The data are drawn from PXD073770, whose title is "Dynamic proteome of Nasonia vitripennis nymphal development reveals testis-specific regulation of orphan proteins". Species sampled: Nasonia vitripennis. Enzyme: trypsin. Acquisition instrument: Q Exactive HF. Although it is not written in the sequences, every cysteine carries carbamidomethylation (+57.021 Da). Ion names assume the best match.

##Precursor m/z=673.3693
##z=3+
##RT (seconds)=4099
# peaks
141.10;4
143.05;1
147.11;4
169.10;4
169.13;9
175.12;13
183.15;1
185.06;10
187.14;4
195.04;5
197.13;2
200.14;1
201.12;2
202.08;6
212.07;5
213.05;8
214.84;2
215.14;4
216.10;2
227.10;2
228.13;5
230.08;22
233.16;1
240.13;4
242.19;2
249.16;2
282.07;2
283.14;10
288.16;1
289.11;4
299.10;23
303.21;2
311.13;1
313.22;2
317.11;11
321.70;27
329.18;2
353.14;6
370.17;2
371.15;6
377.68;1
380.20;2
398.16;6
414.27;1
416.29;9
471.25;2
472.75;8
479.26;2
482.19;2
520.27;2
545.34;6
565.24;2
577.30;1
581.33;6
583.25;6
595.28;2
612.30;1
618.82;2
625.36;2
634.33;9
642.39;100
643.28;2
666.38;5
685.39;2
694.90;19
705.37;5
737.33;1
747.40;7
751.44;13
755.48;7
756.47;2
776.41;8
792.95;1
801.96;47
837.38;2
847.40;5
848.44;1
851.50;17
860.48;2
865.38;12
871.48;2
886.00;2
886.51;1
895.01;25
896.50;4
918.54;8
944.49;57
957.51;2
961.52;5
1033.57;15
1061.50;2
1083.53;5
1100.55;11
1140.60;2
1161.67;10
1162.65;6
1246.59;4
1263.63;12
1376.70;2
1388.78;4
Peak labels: 175.12: y1+; 187.14: int(TL-CO); 197.13: int(TL-H2O); 200.14: y3-NH3++; 201.12: int(VT); 202.08: a2+; 212.07: b2-H2O+; 213.05: b2-NH3+; 215.14: int(TL); 227.10: int(PE); 228.13: int(LGG); 230.08: b2+; 242.19: int(IK); 288.16: int(SVT); 289.11: a3+; 299.10: b3-H2O+; 303.21: y2+; 317.11: b3+; 321.70: y5++; 329.18: int(TLGG); 398.16: b4-H2O+; 416.29: y3+; 520.27: int(IKDY); 545.34: y4+; 581.33: y9++; 612.30: b6-H2O+; 625.36: y5-NH3+; 642.39: y5+; 666.38: y11++; 694.90: y12++; 751.44: y13++; 755.48: y6+; 801.96: y14++; 851.50: y15++; 895.01: y16++; 918.54: y7+; 1033.57: y8+; 1083.53: b11-NH3+; 1100.55: b11+; 1246.59: b12-NH3+; 1263.63: b12+; 1376.70: b13+; 1388.78: y12+
Best match: DNSVTLGGIKDYIPEIKR (very strong, 99%)
Mods: none; Monoisotopic mass: 2017.0844 Da; Error: +0.8 ppm; Intensity explained: 64%; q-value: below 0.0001; Source protein: glutamine--fructose-6-phosphate transaminase (isomerizing) (100122547, A0A7M7IND0); Organism: Nasonia vitripennis; Neutral mass: 2017.086 Da